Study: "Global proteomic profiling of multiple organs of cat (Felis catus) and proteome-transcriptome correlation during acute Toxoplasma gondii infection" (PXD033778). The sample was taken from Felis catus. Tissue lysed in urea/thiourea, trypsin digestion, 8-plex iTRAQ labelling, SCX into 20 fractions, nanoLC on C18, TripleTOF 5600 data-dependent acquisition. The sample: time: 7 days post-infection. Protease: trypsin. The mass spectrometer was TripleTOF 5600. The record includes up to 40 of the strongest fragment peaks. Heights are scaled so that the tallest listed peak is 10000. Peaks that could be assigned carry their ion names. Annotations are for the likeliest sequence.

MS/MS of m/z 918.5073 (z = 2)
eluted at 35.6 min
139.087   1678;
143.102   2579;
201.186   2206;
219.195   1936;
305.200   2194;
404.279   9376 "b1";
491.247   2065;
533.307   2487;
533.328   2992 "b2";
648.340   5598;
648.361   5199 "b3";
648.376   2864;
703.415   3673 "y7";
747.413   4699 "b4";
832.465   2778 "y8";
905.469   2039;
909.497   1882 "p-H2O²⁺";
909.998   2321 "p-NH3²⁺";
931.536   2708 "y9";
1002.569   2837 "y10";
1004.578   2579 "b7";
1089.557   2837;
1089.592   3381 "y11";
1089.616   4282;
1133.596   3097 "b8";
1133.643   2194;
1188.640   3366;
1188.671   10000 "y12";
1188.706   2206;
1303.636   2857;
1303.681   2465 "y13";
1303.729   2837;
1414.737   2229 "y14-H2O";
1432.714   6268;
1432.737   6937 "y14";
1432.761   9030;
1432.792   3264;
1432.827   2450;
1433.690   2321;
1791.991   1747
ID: [+304.2054]-VEDVSAVEIVGGTTR
Conf.: 0.99
Matched intensity: 49%
Taxon: Felis catus
Measured neutral mass: 1835.000 Da